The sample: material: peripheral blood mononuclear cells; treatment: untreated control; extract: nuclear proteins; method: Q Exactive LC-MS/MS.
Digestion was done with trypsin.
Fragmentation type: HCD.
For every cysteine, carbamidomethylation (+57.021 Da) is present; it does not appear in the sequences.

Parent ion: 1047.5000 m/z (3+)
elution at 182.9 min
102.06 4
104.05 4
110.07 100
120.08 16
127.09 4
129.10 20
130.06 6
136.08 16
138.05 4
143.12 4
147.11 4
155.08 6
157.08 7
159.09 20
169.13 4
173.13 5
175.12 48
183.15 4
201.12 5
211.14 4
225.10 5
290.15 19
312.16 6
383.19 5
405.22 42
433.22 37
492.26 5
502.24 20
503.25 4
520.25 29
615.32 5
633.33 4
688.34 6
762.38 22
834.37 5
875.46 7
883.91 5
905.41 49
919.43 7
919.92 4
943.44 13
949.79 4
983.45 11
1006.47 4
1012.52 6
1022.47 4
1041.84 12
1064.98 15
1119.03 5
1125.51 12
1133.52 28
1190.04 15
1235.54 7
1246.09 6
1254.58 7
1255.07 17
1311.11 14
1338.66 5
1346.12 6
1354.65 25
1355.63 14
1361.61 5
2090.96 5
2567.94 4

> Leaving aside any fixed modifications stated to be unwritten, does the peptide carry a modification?
Yes, record cyclisation to pyroglutamate on the N-terminus.

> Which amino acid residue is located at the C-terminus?
Arginine, i.e. R.

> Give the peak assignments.
175.12 is y1; 290.15 is y2; 834.37 is y8; 905.41 is y9; 1235.54 is y12; 883.91 is y16++; 919.43 is y17++; 983.45 is y18++; 1064.98 is y19++; 1133.52 is y20++; 1254.58 is y22++; 1311.11 is y23++; 1354.65 is y24++; 433.22 is b4; 520.25 is b5; 633.33 is b6; 762.38 is b7; 875.46 is b8; 1012.52 is b9; 1346.12 is y24-NH3++; 502.24 is b5-H2O; 615.32 is b6-H2O; 155.08 is a2; 405.22 is a4; 492.26 is a5; 1041.84 is precursor-NH3+++; 173.13 is internal SL-CO; 201.12 is internal SL; 225.10 is internal HS; 102.06 is imm(E); 110.07 is imm(H); 120.08 is imm(F); 136.08 is imm(Y); 1255.07 is y22++ iso1

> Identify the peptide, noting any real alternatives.
[Gln->pyro-Glu]-QALHSLELHYQAFLRDSQDAGGFGPEDR
Reliability: confident, 99%

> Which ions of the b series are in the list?
b4, b5, b6, b7, b8 and b9.

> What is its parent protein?
Plectin (PLEC, Q15149), residues 1061 to 1088.

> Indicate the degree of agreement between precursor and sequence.
Taking 1047.4989 as the calculated m/z, the error equals +1.1 ppm.

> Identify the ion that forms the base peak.
Assignment for m/z 110.07: imm(H), i.e. the immonium ion of histidine.